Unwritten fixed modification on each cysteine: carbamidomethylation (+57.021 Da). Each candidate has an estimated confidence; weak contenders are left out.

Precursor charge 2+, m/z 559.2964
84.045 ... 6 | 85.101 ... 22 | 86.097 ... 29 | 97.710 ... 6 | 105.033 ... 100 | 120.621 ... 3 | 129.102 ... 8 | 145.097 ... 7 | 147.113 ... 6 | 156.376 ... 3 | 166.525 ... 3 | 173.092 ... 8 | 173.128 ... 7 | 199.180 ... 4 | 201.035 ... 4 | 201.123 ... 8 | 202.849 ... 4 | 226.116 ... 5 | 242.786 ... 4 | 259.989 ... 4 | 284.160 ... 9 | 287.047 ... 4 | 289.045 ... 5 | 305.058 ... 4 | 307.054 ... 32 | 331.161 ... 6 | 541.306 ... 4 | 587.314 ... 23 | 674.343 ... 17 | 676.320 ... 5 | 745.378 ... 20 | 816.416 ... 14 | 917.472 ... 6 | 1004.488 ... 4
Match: LSTAASPASNAK
Certainty: 99%
Modified residues: none
Formula: C46H80N14O18
Monoisotopic mass: 1116.5775 Da
Stretches of unproven order: P7-A11
Ions assigned: 86.097 imm. L/I, 129.102 y1-H2O, 147.113 y1, 173.128 a2, 201.123 b2, 284.160 b3-H2O, 331.161 int STAA, 587.314 y6, 674.343 y7, 745.378 y8, 816.416 y9, 917.472 y10, 1004.488 y11

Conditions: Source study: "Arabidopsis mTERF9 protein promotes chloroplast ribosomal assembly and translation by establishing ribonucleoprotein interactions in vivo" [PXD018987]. Species: Arabidopsis thaliana. Enzyme used for proteolysis: trypsin. Instrument for these spectra: Q Exactive.